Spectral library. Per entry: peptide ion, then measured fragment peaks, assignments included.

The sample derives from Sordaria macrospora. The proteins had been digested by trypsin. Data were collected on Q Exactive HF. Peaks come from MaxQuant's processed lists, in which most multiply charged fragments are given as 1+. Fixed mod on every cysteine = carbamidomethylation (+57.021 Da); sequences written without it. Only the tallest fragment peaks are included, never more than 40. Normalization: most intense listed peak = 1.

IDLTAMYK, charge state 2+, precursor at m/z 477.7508
70.066[0.14]
72.082[0.07]
84.082[0.03] = Imm-K-NH3
86.097[1.00] = Imm-L/I
110.072[0.04]
120.081[0.10]
129.103[0.06] = y1-H2O
136.076[0.07] = Imm-Y
147.113[0.08] = y1
157.097[0.04]
157.109[0.07]
157.134[0.06]
175.119[0.05]
183.113[0.08]
187.144[0.04]
197.104[0.11]
199.181[0.11]
201.124[0.16] = a2
227.176[0.07]
229.119[0.15] = b2
268.166[0.04]
297.168[0.04]
310.177[0.15] = y2
314.194[0.06]
325.163[0.08]
342.189[0.21]
383.193[0.08]
401.205[0.04] = int(DLTA)
441.217[0.07] = y3
443.216[0.05]
460.231[0.31]
512.254[0.08] = y4
572.263[0.05]
613.302[0.08] = y5
614.359[0.06]
726.387[0.10] = y6
727.403[0.03]
756.383[0.04]
841.414[0.16] = y7
903.450[0.03]
ID confidence: 99%

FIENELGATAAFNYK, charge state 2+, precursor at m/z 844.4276
120.081[0.56] = Imm-F
129.103[0.21] = y1-H2O
136.076[0.21] = Imm-Y
147.113[0.14] = y1
175.120[0.13]
215.140[0.19] = int(IE-CO)
229.118[0.21]
233.165[1.00] = a2
243.134[0.23] = int(IE)
244.094[0.21] = int(EN)
261.122[0.14]
261.159[0.49] = b2
310.170[0.16]
328.187[0.36]
355.125[0.14] = int(ENE-H2O)
357.177[0.20] = int(IEN)
373.136[0.18] = int(ENE)
424.221[0.31] = y3
431.262[0.18]
486.218[0.24] = int(IENE)
571.289[0.31] = y4
573.279[0.16]
633.285[0.20] = b5
642.326[0.26] = y5
664.346[0.15]
691.424[0.14]
713.362[0.19] = y6
814.413[0.31] = y7
819.477[0.13]
885.450[0.21] = y8
942.471[0.91] = y9
948.516[0.13]
1055.555[0.43] = y10
1119.580[0.37]
1248.623[0.23]
1298.637[0.18] = y12
1369.687[0.14]
1427.686[0.22] = y13
1617.753[0.13]
1984.993[0.26]
ID confidence: 90%